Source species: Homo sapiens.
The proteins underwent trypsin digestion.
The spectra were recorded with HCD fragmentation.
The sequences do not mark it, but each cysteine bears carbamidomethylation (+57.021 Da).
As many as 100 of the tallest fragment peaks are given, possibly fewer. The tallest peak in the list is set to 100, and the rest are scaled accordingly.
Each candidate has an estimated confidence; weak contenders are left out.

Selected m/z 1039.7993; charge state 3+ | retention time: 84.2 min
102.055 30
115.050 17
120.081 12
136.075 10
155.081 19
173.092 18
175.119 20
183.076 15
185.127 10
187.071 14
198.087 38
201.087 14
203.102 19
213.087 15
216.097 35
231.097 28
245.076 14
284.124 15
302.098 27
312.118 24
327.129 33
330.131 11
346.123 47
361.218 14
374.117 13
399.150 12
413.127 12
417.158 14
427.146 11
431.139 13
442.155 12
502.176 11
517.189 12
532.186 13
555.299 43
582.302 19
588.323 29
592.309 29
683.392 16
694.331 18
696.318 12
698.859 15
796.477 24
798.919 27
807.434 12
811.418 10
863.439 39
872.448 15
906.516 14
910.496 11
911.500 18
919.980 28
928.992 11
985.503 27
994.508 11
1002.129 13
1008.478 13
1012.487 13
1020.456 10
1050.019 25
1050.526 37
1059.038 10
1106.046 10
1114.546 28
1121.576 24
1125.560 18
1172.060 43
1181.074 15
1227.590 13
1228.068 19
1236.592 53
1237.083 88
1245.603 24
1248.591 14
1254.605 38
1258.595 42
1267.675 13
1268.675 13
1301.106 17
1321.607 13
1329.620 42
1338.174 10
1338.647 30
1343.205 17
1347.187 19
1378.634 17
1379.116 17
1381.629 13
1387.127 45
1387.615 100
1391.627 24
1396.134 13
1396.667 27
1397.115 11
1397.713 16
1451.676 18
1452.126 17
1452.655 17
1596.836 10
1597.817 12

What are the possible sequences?
[Carbamyl]-ATEDGEEDEEMIESIENLEDLKGHSVR, probability 0.99

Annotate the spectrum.
m/z 102.055: immonium E
m/z 115.050: b1
m/z 175.119: y1
m/z 198.087: b2-18
m/z 216.097: b2
m/z 302.098: internal EDG
m/z 327.129: b3-18
m/z 346.123: internal TED
m/z 361.218: y3
m/z 374.117: internal EED
m/z 431.139: internal EDGE
m/z 442.155: b4-18
m/z 517.189: b5
m/z 555.299: y5
m/z 683.392: y6
m/z 698.859: y12(2+)
m/z 796.477: y7
m/z 798.919: y14(2+)
m/z 863.439: y15(2+)
m/z 911.500: y8
m/z 919.980: y16(2+)
m/z 985.503: y17(2+)
m/z 1050.019: y18(2+)
m/z 1050.526: y18(2+) 13C
m/z 1114.546: y19(2+)
m/z 1172.060: y20(2+)
m/z 1227.590: y21-18(2+)
m/z 1228.068: y21-17(2+)
m/z 1236.592: y21(2+)
m/z 1267.675: y11
m/z 1268.675: y11 13C
m/z 1301.106: y22(2+)
m/z 1329.620: y23(2+)
m/z 1387.127: y24(2+)
m/z 1596.836: y14

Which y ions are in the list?
y1, y3, y5, y6, y7, y8, y11, y12, y14, y15, y16, y17, y18, y19, y20, y21, y22, y23 and y24.